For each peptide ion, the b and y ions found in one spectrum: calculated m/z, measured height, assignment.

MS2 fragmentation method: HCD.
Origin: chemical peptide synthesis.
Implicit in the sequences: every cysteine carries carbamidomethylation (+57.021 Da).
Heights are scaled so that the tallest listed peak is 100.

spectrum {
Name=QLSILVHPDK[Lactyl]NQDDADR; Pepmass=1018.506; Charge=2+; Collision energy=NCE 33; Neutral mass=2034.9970
      M/Z    height       Ion
  175.119        15        y1
  242.150        12        b2
  290.146         1        y2
  329.182         9        b3
  361.183        17        y3
  442.266         7        b4
  476.210        14        y4
  555.350         5        b5
  591.237         2        y5
  623.271         6   y10(2+)
  654.419         3        b6
  691.800        14   y11(2+)
  719.295         1        y6
  741.334         1   y12(2+)
  791.477         6        b7
  797.876         3   y13(2+)
  833.338         4        y7
  854.418         4   y14(2+)
  897.934         4   y15(2+)
 1003.557         1        b9
 1033.454        24        y8
 1148.481        10        y9
 1245.534       100       y10
 1382.593        47       y11
 1481.661        18       y12
 1560.802         1       b13
 1594.746        10       y13
 1707.830         2       y14
 1794.862         3       y15
}

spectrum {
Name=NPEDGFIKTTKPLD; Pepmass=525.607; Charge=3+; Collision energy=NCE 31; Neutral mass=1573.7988
      M/Z    height       Ion
  134.045        23        y1
  212.103        15        b2
  247.129         8        y2
  337.690         8    y6(2+)
  341.146         8        b3
  344.182       100        y3
  401.737        41    y7(2+)
  458.279        15    y8(2+)
  472.277        18        y4
  513.194         3        b5
  531.813        15    y9(2+)
  560.324        44   y10(2+)
  573.324        31        y5
  617.838        44   y11(2+)
  660.262         8        b6
  664.846        10   b12(2+)
  674.372       100        y6
  682.359        67   y12(2+)
  730.885        44   y13(2+)
  802.467        31        y7
  915.551         3        y8
}

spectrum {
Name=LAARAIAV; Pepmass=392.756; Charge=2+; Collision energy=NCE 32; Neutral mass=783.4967
      M/Z    height       Ion
  118.086        42        y1
  185.128        17        b2
  189.123        27        y2
  242.156         2    b5(2+)
  256.166         3        b3
  412.267        21        b4
  483.304        49        b5
  529.346         4        y5
  596.388        44        b6
  600.383        74        y6
  667.425        41        b7
  671.420       100        y7
}

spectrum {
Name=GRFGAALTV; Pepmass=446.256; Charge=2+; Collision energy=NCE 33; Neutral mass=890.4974
      M/Z    height       Ion
  118.086        30        y1
  214.130         5        b2
  219.134        57        y2
  280.651         3    b6(2+)
  337.193         1    b7(2+)
  387.716         7    b8(2+)
  418.220         2        b4
  489.257        15        b5
  560.294       100        b6
  673.378        76        b7
  774.426        15        b8
}

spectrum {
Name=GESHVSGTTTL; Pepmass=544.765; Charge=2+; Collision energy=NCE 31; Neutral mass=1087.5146
      M/Z    height       Ion
  132.102        64        y1
  187.071         7        b2
  233.150       100        y2
  334.197         5        y3
  411.162        35        b4
  510.231        86        b5
  597.263        33        b6
  654.284        25        b7
  755.332        43        b8
  856.380        37        b9
  957.427        19       b10
}

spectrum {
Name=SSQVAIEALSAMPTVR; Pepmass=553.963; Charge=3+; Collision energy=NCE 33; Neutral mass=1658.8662
      M/Z    height       Ion
  175.071         5        b2
  175.119        19        y1
  236.648        12    y4(2+)
  274.187         2        y2
  302.168         4    y5(2+)
  303.130        10        b3
  375.235        12        y3
  402.198         9        b4
  472.288       100        y4
  473.235        15        b5
  586.320        11        b6
  594.326         1   y11(2+)
  603.328        39        y5
  674.365        39        y6
  715.362        12        b7
  761.397        84        y7
  786.399        15        b8
  874.482        14        y8
  899.483         2        b9
  945.519        10        y9
  986.515         1       b10
 1057.552         2       b11
 1074.561         6       y10
 1187.645         1       y11
 1258.682         2       y12
}

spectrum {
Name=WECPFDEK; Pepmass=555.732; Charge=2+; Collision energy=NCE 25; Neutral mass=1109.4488
      M/Z    height       Ion
  147.113         5        y1
  276.155        24        y2
  316.129        45        b2
  391.182         5        y3
  398.171         7    y6(2+)
  476.160        21        b3
  635.304        53        y5
  795.334       100        y6
  835.308         8        b6
  924.377        35        y7
  964.351         2        b7
}

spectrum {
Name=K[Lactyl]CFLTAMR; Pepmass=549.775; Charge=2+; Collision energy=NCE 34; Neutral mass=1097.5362
      M/Z    height       Ion
  175.119       100        y1
  377.197         3        y3
  478.244        12        y4
  591.328        10        y5
  738.397        22        y6
}

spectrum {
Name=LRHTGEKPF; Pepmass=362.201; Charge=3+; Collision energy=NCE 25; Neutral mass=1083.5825
      M/Z    height       Ion
  166.086        16        y1
  204.129        52    b3(2+)
  254.653        29    b4(2+)
  263.139        91        y2
  270.192        45        b2
  283.164        10    b5(2+)
  339.676        42    y6(2+)
  347.685        12    b6(2+)
  391.234        20        y3
  407.251       100        b3
  411.733        86    b7(2+)
  460.259        34    b8(2+)
  486.257        19    y8(2+)
  520.277        26        y4
  565.320         9        b5
  577.298        73        y5
  678.346        20        y6
  694.363        54        b6
  822.458         9        b7
}

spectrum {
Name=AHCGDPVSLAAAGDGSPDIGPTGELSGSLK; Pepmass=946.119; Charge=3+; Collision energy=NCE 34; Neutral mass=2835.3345
      M/Z    height       Ion
  147.113        10        y1
  209.103        23        b2
  260.197         7        y2
  347.229         3        y3
  369.134         8        b3
  369.155         2    b7(2+)
  404.250        12        y4
  412.671         5    b8(2+)
  469.213        14    b9(2+)
  491.282        20        y5
  494.769        11   y10(2+)
  504.732        22   b10(2+)
  523.280         3   y11(2+)
  540.251        10   b11(2+)
  541.182        34        b5
  604.366        14        y6
  638.235         2        b6
  685.862        16   y14(2+)
  733.409         6        y7
  737.304        26        b7
  790.430        22        y8
  824.336        17        b8
  891.478        10        y9
  937.420        24        b9
  950.468         2   y21(2+)
  988.531        43       y10
 1008.457        32       b10
 1045.552       100       y11
 1079.494        18       b11
 1150.531        17       b12
 1158.636        25       y12
 1207.552         5       b13
 1273.663        13       y13
 1322.579         6       b14
 1370.716        54       y14
 1379.601         4       b15
 1457.748         3       y15
 1466.633        10       b16
 1514.770         5       y16
 1686.818         6       y18
}

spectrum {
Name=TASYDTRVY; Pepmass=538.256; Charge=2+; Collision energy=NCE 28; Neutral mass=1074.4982
      M/Z    height       Ion
  173.092        40        b2
  182.081         5        y1
  260.124         8        b3
  281.150         2        y2
  398.185         1    b7(2+)
  408.698         2    y6(2+)
  437.251         2        y3
  452.214         2    y7(2+)
  538.298        35        y4
  653.325        38        y5
  795.363         2        b7
  816.389        24        y6
  894.432         2        b8
  903.421       100        y7
  974.458         7        y8
}